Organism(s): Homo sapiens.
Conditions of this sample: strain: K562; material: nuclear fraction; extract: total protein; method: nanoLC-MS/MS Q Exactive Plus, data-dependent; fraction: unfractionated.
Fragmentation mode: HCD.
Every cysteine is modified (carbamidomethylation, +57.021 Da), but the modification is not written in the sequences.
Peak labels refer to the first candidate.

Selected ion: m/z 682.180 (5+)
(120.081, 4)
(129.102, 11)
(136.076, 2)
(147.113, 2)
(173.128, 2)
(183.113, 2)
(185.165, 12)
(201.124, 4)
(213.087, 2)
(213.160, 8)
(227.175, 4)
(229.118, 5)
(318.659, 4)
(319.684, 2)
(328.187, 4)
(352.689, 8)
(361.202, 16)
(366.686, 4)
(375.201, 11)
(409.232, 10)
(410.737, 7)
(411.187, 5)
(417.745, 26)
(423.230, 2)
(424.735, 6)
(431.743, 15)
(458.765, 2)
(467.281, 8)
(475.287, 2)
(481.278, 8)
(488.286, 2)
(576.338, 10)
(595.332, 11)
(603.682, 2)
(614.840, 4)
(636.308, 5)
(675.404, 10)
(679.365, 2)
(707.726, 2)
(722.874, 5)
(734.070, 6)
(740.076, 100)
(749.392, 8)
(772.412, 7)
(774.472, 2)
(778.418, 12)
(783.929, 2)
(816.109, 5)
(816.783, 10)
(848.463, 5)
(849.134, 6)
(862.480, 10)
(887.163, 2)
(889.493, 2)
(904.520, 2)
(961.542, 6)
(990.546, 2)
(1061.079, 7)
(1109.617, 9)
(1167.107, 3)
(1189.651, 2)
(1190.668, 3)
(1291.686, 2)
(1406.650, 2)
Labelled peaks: y1 (147.11), y4 (475.29), y5 (576.34), y6 (675.40), y7 (774.47), y8 (889.49), y9 (990.55), y12 (1291.69), y14^2 (783.93), y16^2 (904.52), y19^2 (1061.08), y19^3 (707.73), y20^2 (1109.62), y20^3 (740.08), y21^3 (778.42), y22^3 (816.11), y23^3 (849.13), b5 (636.31), b5^2 (318.66), b6 (749.39), b6^2 (375.20), b7 (862.48), b7^2 (431.74), b8 (961.54), b8^2 (481.28), b10 (1189.65), b10^2 (595.33), y1-H2O (129.10), b3-H2O (361.20), b6-NH3^2 (366.69), b7-NH3^2 (423.23), internal VT-CO (173.13), internal VT-H2O (183.11), internal LV-CO (185.17), internal VT (201.12), internal DP (213.09), internal LV (213.16), internal IL (227.18), internal LD (229.12), internal VLD (328.19), internal DPPT (411.19), immonium F (120.08)
Potential peptides:
  [Acetyl]-AKHEQILVLDPPTDLKFKGPFTDVVTTNLK, probability 0.99
Calculated mass: 3405.8548 Da
Share of listed intensity explained: 74%
Organism: Homo sapiens
Observed mass: 3405.864 Da
Stretches of unproven order: A1-Q5, P12-D14, L15-K16, F17-K18, G19-F21, T27-L29